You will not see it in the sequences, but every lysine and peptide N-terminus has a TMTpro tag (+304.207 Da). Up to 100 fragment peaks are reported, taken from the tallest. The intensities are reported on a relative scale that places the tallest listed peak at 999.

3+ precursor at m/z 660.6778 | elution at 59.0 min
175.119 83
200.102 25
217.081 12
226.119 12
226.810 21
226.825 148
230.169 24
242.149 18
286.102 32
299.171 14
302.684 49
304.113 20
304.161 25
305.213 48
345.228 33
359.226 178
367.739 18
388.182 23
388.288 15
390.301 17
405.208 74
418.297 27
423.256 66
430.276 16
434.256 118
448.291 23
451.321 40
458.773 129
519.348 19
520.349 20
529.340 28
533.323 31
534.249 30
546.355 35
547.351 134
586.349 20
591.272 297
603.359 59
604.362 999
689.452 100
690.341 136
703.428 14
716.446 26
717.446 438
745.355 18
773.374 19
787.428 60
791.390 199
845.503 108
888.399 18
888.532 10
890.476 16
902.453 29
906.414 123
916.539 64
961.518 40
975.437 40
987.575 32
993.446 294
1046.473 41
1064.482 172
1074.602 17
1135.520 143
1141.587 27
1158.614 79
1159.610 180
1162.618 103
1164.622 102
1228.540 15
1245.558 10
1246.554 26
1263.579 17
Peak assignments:
175.119 y1
200.102 int QA
217.081 int DT
242.149 int IQ
286.102 int SDT-H2O
299.171 int GIQ
304.113 int SDT
304.161 y2
305.213 tag ion
388.182 y3-NH3
405.208 y3
434.256 b1
519.348 a2
534.249 y4
586.349 b3-H2O
591.272 y5
604.362 b3
689.452 a4
690.341 y6
717.446 b4
773.374 y7-H2O
791.390 y7
845.503 b5
888.399 y8-H2O
906.414 y8
916.539 b6
975.437 y9-H2O
987.575 b7
993.446 y9
1046.473 y10-H2O
1064.482 y10
1074.602 b8
1135.520 y11
1245.558 y12-H2O
1246.554 y12-NH3
1263.579 y12
Candidates:
#1 ELGIQAASDTVGETER - 99%
Modifications: only the fixed ones | Formula: C76[13C]7H139N21[15N]2O32 | Precursor error: -0.8 ppm | Matched intensity: 68% | Backbone bonds with an ion: 14 of 15 | Measured neutral mass: 1979.012 Da

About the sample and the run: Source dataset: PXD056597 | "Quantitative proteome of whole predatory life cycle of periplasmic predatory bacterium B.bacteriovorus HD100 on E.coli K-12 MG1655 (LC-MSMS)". The material is from Bdellovibrio bacteriovorus HD100. Conditions of this sample: strain: HD100 and K-12 MG1655; material: cell pellet; genotype: wild type; medium: Ca/HEPES buffer. The peptides come from proteins digested with trypsin. For these measurements the instrument was Orbitrap Fusion Lumos.